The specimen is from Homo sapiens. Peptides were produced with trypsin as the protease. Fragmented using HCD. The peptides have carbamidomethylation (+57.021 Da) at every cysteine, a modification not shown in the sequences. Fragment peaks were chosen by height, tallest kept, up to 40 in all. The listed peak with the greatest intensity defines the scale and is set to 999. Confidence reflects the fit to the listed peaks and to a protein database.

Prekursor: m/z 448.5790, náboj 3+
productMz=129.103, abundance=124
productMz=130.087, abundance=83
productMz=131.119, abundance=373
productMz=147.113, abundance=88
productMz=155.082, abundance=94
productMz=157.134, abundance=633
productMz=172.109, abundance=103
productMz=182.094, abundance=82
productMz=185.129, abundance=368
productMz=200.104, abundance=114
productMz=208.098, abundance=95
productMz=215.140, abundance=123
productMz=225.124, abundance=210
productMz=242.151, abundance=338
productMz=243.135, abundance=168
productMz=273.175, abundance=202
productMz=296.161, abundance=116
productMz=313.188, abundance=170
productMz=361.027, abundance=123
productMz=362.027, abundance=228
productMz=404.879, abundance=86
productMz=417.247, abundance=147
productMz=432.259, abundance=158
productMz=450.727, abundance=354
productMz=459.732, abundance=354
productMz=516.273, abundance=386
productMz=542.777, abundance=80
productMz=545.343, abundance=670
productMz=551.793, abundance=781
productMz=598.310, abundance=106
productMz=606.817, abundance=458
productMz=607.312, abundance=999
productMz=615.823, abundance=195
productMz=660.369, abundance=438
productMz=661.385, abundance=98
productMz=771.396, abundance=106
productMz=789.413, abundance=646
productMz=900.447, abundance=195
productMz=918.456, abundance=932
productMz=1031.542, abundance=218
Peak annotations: y1 (147.11) | y3 (432.26) | y4 (545.34) | y4++ (273.18) | y5 (660.37) | y6 (789.41) | y7 (918.46) | y7++ (459.73) | y8 (1031.54) | y8++ (516.27) | y9++ (551.79) | y10++ (615.82) | b2 (242.15) | b3 (313.19) | y1-H2O (129.10) | y1-NH3 (130.09) | y6-H2O (771.40) | y7-H2O (900.45) | y7-H2O++ (450.73) | y10-H2O++ (606.82) | y10-NH3++ (607.31) | b2-NH3 (225.12) | b3-NH3 (296.16) | internal-AL-CO (157.13) | internal-QA-CO (172.11) | internal-AL (185.13) | internal-QA (200.10) | internal-LE-CO (215.14) | internal-LE (243.14)
ID: IQALEEDLREK
How sure: 0.99
Modified residues: none | Mass error: +4.4 ppm | Explained intensity: 87% | Backbone bonds with an ion: 9 of 10 | From protein: CDK5 regulatory subunit-associated protein 2 (CDK5RAP2, Q96SN8) | Protein positions: 292-302 | Species: Homo sapiens | Precursor neutral mass: 1342.715 Da | Residues whose order the peaks leave open: R9-E10